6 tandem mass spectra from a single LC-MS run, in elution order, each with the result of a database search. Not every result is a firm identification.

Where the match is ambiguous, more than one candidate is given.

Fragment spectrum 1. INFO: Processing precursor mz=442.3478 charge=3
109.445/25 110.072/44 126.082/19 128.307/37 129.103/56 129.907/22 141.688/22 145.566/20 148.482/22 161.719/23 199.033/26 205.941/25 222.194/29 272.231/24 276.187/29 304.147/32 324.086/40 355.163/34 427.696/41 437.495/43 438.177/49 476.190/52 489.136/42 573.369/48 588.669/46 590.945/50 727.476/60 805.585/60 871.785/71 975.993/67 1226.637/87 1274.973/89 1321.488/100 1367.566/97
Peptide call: no reliable match
Neutral mass: 1324.022 Da

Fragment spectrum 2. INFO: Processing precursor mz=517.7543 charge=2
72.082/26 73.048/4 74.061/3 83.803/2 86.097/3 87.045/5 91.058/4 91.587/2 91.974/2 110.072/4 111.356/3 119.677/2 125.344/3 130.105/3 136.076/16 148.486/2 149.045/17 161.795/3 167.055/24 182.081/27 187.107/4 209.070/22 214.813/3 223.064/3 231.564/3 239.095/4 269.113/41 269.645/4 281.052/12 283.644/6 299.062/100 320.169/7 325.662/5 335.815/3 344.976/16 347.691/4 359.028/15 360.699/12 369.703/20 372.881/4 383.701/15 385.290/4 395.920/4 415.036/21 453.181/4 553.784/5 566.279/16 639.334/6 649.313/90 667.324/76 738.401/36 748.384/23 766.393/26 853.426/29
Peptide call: HRGSQTVSY (confidence 85%); else other (confidence 15%)
Mods: none | Precursor mass error: -0.1 ppm | Explained intensity: 56% | Organism: Homo sapiens | Neutral mass: 1033.494 Da | Residues whose order the peaks leave open: H1-Q5
Explained peaks: 182.081 y1; 269.113 y2; 566.279 b5; 283.644 b5²⁺; 667.324 b6; 766.393 b7; 383.701 b7²⁺; 853.426 b8; 649.313 b6-H2O; 748.384 b7-H2O; 639.334 a6; 738.401 a7; 187.107 int VS; 72.082 V immonium; 74.061 T immonium; 110.072 H immonium; 136.076 Y immonium

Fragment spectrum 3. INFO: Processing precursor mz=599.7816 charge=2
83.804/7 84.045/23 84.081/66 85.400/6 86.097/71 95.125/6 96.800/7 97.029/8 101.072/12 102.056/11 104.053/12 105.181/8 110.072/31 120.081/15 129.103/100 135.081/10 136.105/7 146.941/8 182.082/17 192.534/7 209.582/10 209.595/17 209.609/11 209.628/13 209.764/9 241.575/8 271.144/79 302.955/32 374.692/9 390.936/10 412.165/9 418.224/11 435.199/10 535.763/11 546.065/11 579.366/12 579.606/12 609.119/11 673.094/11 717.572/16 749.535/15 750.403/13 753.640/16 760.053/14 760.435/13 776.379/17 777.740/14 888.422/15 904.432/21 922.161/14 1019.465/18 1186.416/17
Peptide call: none found
Neutral mass: 1197.549 Da

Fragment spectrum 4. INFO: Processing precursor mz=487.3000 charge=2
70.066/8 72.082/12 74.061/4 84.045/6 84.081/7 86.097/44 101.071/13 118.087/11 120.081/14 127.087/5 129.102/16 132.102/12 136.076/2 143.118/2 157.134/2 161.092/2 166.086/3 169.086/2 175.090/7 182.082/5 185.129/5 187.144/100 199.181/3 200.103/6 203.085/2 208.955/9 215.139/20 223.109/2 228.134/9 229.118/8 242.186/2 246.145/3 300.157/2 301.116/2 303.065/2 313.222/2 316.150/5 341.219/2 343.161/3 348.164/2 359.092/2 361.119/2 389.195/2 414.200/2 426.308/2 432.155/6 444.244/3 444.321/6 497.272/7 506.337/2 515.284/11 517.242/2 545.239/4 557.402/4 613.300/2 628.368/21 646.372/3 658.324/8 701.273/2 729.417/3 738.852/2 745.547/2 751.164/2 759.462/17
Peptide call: TLSDIKALI (confidence 80%); else other (confidence 20%)
Neutral mass: 972.585 Da
Explained peaks: 132.102 y1; 444.321 y4; 557.402 y5; 759.462 y7; 215.139 b2; 729.417 b7; 426.308 y4-H2O; 74.061 a1; 187.144 a2; 157.134 int AL-CO; 185.129 int AL; 229.118 int DI; 242.186 int IK; 313.222 int IKA; 316.150 int LSD; 444.244 int SDIK; 84.081 K-NH3 immonium; 86.097 L/I immonium

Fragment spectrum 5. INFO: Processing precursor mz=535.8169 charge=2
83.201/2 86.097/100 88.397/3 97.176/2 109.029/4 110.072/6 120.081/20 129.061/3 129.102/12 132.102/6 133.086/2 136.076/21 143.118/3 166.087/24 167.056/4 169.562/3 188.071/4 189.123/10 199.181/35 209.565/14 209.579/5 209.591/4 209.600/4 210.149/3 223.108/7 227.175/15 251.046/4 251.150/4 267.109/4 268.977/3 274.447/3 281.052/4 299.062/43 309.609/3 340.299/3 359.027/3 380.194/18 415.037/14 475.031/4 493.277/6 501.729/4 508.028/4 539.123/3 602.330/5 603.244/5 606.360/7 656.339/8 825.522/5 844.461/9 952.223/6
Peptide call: ILIEHLYGL (confidence 85%); else other (confidence 15%)
Mods: none | Precursor mass error: +1.9 ppm | Explained intensity: 51% | Organism: Homo sapiens | Neutral mass: 1069.619 Da | Residues whose order the peaks leave open: I3-E4, L6-Y7
Explained peaks: 132.102 y1; 189.123 y2; 602.330 y5; 844.461 y7; 227.175 b2; 606.360 b5; 199.181 a2; 251.150 int HL; 267.109 int EH; 380.194 int IEH; 493.277 int LIEH; 86.097 L/I immonium; 110.072 H immonium; 136.076 Y immonium

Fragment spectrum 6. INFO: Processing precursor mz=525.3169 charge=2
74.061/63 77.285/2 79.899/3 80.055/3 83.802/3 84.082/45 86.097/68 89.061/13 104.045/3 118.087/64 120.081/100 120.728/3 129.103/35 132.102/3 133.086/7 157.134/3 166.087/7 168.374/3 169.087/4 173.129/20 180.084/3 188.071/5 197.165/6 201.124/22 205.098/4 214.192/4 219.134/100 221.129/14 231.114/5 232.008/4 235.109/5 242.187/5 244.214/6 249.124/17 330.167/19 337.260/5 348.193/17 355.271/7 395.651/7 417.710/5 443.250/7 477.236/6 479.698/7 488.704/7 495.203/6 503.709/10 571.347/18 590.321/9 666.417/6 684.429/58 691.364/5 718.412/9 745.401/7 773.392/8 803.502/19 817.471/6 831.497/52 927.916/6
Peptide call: KILSELFTV (confidence 95%)
Mods: none | Precursor mass error: +2.3 ppm | Explained intensity: 76% | Organism: Homo sapiens | Neutral mass: 1048.619 Da | Residues whose order the peaks leave open: K1-I2, S4-E5
Explained peaks: 118.087 y1; 219.134 y2; 242.187 b2; 355.271 b3; 571.347 b5; 684.429 b6; 831.497 b7; 201.124 y2-H2O; 348.193 y3-H2O; 590.321 y5-H2O; 337.260 b3-H2O; 666.417 b6-H2O; 214.192 a2; 803.502 a7; 221.129 int FT-CO; 231.114 int FT-H2O; 249.124 int FT; 330.167 int LSE; 443.250 int ILSE; 477.236 int SELF; 74.061 T immonium; 84.082 K-NH3 immonium; 86.097 L/I immonium; 120.081 F immonium

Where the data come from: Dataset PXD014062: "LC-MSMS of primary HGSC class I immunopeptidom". The sample is from Homo sapiens. Survey of the MHC class I immunopeptidome of primary high-grade serous ovarian cancer tumors to find tumor-specific antigens, including those from non-exonic and aberrantly expressed sequences. Each tumor was analysed separately, with some tumors injected twice; there are no treatment or control groups. Sample conditions: material: ovarian tumor tissue; clinical group: high-grade serous ovarian carcinoma; extract: MHC class I immunoprecipitated peptides (W6/32). Digestion protocol: none (no protease). For these measurements the instrument was Q Exactive HF.